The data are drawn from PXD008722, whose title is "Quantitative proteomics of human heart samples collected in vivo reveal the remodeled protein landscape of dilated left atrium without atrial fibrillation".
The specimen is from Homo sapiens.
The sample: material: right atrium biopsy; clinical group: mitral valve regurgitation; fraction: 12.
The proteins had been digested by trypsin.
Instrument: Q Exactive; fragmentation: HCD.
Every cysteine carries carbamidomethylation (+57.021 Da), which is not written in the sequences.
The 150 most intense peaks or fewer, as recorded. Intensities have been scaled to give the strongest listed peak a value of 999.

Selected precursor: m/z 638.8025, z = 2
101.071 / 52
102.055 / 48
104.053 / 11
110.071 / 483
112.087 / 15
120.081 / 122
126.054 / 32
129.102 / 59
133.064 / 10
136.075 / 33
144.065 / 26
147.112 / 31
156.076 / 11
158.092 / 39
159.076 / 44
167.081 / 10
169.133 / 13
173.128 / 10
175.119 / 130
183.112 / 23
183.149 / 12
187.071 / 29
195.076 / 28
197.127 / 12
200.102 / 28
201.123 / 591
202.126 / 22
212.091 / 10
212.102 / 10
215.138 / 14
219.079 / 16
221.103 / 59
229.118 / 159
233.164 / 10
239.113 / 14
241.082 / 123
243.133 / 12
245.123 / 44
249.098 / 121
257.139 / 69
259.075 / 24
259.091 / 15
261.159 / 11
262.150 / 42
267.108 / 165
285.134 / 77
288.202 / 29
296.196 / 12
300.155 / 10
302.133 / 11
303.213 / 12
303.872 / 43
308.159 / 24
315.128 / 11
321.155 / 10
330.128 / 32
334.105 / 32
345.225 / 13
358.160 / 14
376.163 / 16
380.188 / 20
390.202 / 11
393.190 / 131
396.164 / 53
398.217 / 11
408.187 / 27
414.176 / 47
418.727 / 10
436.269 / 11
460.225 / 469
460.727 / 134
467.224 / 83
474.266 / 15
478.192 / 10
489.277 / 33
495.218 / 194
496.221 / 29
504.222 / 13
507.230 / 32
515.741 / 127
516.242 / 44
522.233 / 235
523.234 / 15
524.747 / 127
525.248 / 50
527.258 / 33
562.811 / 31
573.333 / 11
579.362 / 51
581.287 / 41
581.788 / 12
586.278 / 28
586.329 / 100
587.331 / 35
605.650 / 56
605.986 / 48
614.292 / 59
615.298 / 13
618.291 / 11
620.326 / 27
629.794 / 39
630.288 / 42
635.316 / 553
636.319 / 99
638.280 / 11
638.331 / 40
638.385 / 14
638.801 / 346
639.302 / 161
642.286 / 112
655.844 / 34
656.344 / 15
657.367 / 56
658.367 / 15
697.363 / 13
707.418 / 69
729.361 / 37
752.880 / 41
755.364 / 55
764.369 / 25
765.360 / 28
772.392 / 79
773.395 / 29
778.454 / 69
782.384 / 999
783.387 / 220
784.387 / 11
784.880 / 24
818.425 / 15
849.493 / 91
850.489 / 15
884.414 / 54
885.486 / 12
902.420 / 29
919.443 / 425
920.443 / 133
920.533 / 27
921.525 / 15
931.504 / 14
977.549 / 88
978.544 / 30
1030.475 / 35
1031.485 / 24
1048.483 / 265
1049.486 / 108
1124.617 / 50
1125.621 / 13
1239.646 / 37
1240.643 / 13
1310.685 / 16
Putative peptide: DIEHFLEMSR
Match probability: 99%
PTMs: none
Molecular formula: C55H85N15O18S
Precursor mass error: -1.0 ppm
Bond coverage: 9 of 9
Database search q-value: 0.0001
From protein: Striatin-interacting protein 2 (STRIP2, Q9ULQ0)
Position in protein: 428-437
Species: Homo sapiens
Precursor neutral mass: 1275.590 Da
Order taken from the database: none
Fragment annotation: 102.055 imm E, 104.053 imm M, 110.071 imm H, 112.087 imm R-17, 120.081 imm F, 158.092 y(1)-17, 175.119 y(1), 201.123 a(2), 202.126 a(2) isotope, 215.138 internal-IE-28, 219.079 internal-MS, 229.118 b(2), 233.164 internal-FL-28, 239.113 internal-EH-28, 243.133 internal-IE, 245.123 y(2)-17, 249.098 internal-EH-18, 257.139 internal-HF-28, 261.159 internal-FL, 262.150 y(2), 267.108 internal-EH, 285.134 internal-HF, 358.160 b(3), 376.163 y(3)-17, 390.202 internal-FLE, 393.190 y(3), 396.164 internal-EHF-18, 398.217 internal-HFL, 414.176 internal-EHF, 460.225 y(7)^2+, 460.727 y(7)^2+ isotope, 467.224 a(4), 495.218 b(4), 496.221 b(4) isotope, 504.222 y(4)-18, 515.741 y(8)-18^2+, 516.242 y(8)-18^2+ isotope, 522.233 y(4), 523.234 y(4) isotope, 524.747 y(8)^2+, 525.248 y(8)^2+ isotope, 527.258 internal-IEHF, 581.287 y(9)^2+, 581.788 y(9)^2+ isotope, 614.292 a(5), 615.298 a(5) isotope, 618.291 y(5)-17, 629.794 parent-18^2+, 630.288 parent-17^2+, 635.316 y(5), 636.319 y(5) isotope, 638.801 parent^2+, 639.302 parent^2+ isotope, 642.286 b(5), 755.364 b(6), 764.369 y(6)-18, 765.360 y(6)-17, 782.384 y(6), 783.387 y(6) isotope, 784.387 y(6) 2nd isotope, 884.414 b(7), 902.420 y(7)-17, 919.443 y(7), 920.443 y(7) isotope, 1030.475 y(8)-18, 1031.485 y(8)-18 isotope, 1048.483 y(8), 1049.486 y(8) isotope
Apparently also in the isolation window: SSPVVIDASTAIDAPSNLR, 3+, precursor 638.34. Ions: 288.202 y(2), 489.277 y(4), 586.329 y(5), 657.367 y(6), 772.392 y(7)